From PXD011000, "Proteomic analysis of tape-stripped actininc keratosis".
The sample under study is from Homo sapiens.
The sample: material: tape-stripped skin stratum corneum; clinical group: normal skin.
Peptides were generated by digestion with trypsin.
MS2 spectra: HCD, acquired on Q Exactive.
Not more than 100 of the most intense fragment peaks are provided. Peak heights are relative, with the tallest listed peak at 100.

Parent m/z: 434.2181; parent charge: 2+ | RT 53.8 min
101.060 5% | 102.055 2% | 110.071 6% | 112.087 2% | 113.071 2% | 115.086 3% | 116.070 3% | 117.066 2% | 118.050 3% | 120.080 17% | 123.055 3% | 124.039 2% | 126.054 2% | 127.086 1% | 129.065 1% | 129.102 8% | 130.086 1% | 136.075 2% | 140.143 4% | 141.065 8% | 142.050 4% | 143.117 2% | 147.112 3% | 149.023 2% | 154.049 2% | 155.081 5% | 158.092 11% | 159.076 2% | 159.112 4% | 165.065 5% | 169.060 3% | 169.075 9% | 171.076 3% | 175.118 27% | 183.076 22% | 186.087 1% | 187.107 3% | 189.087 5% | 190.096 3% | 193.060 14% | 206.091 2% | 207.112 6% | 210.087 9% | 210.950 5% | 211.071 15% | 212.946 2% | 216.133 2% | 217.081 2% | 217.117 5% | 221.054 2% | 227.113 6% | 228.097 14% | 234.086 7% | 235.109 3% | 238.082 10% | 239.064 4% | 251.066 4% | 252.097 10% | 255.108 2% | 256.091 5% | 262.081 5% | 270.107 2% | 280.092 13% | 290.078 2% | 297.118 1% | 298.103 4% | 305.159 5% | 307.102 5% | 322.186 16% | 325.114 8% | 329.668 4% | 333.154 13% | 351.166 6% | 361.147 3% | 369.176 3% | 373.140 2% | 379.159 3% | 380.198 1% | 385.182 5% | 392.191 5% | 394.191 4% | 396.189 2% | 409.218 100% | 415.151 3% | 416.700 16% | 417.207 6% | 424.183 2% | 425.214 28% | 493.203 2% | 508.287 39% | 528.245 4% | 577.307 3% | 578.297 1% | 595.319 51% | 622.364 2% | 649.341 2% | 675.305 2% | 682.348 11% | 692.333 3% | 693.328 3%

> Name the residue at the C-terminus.
It is arginine (R).

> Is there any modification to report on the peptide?
Yes (carbamidomethylation on the N-terminus).

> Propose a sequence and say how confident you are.
1) [+57.0215]-QSSVSFR - 0.90

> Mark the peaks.
409.218 = y3, 595.319 = y5, 508.287 = y4, 425.214 = parent-H2O²⁺, 175.118 = y1, 120.080 = immonium F, 322.186 = y2, 682.348 = y6, 158.092 = a1, 207.112 = internal SF-CO, 392.191 = y3-NH3, 305.159 = y2-NH3, 256.091 = b2-NH3, 528.245 = b5-H2O, 159.112 = internal SV-CO, 187.107 = internal SV, 235.109 = internal SF, 577.307 = y5-H2O, 112.087 = immonium R-NH3, 675.305 = b6-H2O, 255.108 = b2-H2O, 186.087 = b1, 578.297 = y5-NH3

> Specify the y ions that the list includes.
y1, y2, y3, y4, y5 and y6.